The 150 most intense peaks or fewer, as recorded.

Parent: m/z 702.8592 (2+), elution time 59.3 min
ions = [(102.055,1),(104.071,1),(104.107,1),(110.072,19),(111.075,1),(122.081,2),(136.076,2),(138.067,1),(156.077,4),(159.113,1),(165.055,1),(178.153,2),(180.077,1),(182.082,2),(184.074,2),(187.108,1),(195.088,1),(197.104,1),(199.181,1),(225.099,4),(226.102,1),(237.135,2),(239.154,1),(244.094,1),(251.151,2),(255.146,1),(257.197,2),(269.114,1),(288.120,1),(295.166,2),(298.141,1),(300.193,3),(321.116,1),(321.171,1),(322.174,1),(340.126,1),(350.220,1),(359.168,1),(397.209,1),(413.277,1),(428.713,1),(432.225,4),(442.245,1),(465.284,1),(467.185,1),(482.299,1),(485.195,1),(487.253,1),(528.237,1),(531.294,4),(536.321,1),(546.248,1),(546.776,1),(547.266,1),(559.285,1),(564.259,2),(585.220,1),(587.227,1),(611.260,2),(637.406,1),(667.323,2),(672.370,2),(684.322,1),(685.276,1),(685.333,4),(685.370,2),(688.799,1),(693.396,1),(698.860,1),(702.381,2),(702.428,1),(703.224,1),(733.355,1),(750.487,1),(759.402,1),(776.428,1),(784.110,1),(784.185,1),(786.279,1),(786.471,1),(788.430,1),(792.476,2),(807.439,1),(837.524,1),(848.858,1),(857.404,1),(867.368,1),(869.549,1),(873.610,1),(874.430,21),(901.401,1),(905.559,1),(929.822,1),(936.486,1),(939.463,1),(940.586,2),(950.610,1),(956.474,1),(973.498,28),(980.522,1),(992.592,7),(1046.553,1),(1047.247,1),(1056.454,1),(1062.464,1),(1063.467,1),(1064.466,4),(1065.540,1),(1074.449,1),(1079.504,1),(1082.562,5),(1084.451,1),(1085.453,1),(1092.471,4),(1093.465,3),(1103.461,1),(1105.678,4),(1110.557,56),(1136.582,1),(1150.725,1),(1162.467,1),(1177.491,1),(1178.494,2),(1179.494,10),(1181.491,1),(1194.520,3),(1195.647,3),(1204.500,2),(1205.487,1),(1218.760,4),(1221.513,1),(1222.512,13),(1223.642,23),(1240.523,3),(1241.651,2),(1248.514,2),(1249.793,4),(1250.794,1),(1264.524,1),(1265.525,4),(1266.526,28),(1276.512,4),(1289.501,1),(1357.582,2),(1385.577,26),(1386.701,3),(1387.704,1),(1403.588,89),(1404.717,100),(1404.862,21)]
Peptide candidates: {"RSDTVLSDVHLY": "99%"}
PTMs: none; Chemical formula: C61H97N17O21; Intensity explained: 46%; Protein's organism: Homo sapiens; Observed mass: 1403.704 Da; Residues the ladder does not order: R1-D3, T4-V5
What each peak is: 182.08: y1 | 295.17: y2 | 432.23: y3 | 531.29: y4 | 733.36: y6 | 1046.55: y9 | 359.17: b3 | 559.29: b5 | 672.37: b6 | 759.40: b7 | 874.43: b8 | 973.50: b9 | 487.25: b9^2 | 1110.56: b10 | 1223.64: b11 | 857.40: b8-NH3 | 428.71: b8-H2O^2 | 956.47: b9-NH3 | 546.78: b10-H2O^2 | 547.27: b10-NH3^2 | 1082.56: a10 | 1195.65: a11 | 1404.72: precursor | 300.19: int(VLS) | 350.22: int(VHL) | 110.07: Imm-H | 136.08: Imm-Y | 111.08: Imm-H+i

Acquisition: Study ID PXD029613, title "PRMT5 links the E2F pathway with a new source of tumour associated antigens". The sample was sourced from Homo sapiens. Sample conditions: strain: HCT116; material: colon cancer cells. Data were acquired on peptides that had not been treated with a protease. Acquisition instrument: Orbitrap Fusion Lumos.